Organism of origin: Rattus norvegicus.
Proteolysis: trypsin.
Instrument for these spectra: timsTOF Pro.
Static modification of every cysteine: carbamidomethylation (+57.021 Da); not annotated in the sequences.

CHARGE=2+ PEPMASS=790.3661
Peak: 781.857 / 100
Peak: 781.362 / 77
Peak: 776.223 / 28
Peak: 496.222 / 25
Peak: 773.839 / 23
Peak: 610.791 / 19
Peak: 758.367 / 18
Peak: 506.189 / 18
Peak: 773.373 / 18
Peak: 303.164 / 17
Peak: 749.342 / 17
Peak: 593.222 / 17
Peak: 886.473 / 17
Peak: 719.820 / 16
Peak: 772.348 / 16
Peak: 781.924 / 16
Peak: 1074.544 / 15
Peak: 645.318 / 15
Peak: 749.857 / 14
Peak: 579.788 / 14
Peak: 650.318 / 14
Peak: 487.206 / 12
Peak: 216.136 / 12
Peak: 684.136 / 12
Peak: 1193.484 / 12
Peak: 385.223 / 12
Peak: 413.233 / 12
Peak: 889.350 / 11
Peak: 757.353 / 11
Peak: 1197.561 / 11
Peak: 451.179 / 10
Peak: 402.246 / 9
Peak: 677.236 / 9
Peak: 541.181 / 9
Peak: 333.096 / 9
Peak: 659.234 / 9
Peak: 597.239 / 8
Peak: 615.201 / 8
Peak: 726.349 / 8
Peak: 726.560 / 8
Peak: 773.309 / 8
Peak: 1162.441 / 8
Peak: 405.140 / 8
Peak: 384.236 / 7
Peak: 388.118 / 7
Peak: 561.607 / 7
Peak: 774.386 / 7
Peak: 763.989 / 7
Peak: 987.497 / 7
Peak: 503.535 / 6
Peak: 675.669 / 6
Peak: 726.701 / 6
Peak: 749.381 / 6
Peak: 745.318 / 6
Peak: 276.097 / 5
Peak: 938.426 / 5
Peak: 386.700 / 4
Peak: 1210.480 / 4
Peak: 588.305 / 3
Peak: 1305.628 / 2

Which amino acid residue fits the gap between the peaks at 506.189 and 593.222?
That is a gap of 87.033, so it matches serine (S) (residue mass 87.032).

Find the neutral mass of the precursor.
1578.718 Da. Working: subtract the proton mass 1.00728 from the m/z, then multiply by 2.

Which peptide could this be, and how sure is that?
QM(ox)ETSTLQNEVQR (confident, 99%)

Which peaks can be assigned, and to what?
276.097	b2+
384.236	y3-H2O+
385.223	y3-NH3+
388.118	b3-NH3+
402.246	y3+
405.140	b3+
506.189	b4+
579.788	y10-NH3++
588.305	y10++
593.222	b5+
677.236	b6-NH3+
726.349	y12++
758.367	prec-CH4SO++
781.362	prec-H2O++
781.857	prec-NH3++
886.473	y7+
1074.544	y9+

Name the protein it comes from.
Thyroid hormone receptor interactor 11 (Trip11, A0A8I5ZKA2), residues 1517 to 1529 (other genes whose proteins hold it: 1).

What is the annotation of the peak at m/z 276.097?
The signal at m/z 276.097 corresponds to b2+, namely the first 2 residues (QM), charge 1+.